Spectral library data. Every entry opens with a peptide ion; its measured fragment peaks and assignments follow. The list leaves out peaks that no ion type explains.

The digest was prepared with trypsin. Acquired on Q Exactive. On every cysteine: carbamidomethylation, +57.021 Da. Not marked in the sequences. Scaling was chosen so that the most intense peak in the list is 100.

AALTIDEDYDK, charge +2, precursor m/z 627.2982
102.05 : 15% (imm(E))
115.09 : 70% (a2)
129.10 : 73% (y1-H2O)
130.09 : 32% (y1-NH3)
136.08 : 42% (imm(Y))
143.08 : 63% (b2)
147.11 : 50% (y1)
157.13 : 10% (internal AL-CO)
185.13 : 7% (internal AL)
187.14 : 78% (internal LT-CO)
197.13 : 47% (internal LT-H2O)
201.12 : 34% (internal ID-CO)
215.14 : 60% (internal LT)
217.08 : 16% (internal DE-CO)
229.12 : 17% (internal ID)
244.13 : 9% (y2-H2O)
245.08 : 23% (internal DE)
256.16 : 18% (b3)
262.14 : 57% (y2)
330.16 : 10% (internal TID)
339.20 : 23% (b4-H2O)
360.10 : 40% (internal DED)
425.20 : 56% (y3)
473.18 : 12% (internal IDED)
523.16 : 6% (internal DEDY)
540.23 : 47% (y4)
669.27 : 50% (y5)
784.30 : 100% (y6)
897.38 : 65% (y7)
998.42 : 73% (y8)
Confidence: 0.99

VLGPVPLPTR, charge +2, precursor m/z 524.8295
127.09 : 11% (internal GP-CO)
155.08 : 27% (internal GP)
169.13 : 16% (internal PV-CO)
171.11 : 1% (internal LG)
175.12 : 8% (y1)
183.15 : 6% (internal PL-CO)
185.16 : 30% (a2)
197.13 : 5% (internal PV)
199.11 : 2% (internal PT)
211.14 : 4% (internal PL)
213.16 : 7% (b2)
254.15 : 7% (internal GPV)
270.18 : 2% (b3)
356.19 : 15% (y3-NH3)
373.22 : 14% (y3)
486.30 : 3% (y4)
566.33 : 5% (y5-NH3)
583.35 : 100% (y5)
682.42 : 5% (y6)
779.48 : 12% (y7)
819.47 : 1% (y8-NH3)
836.50 : 60% (y8)
949.58 : 5% (y9)
Confidence: 0.99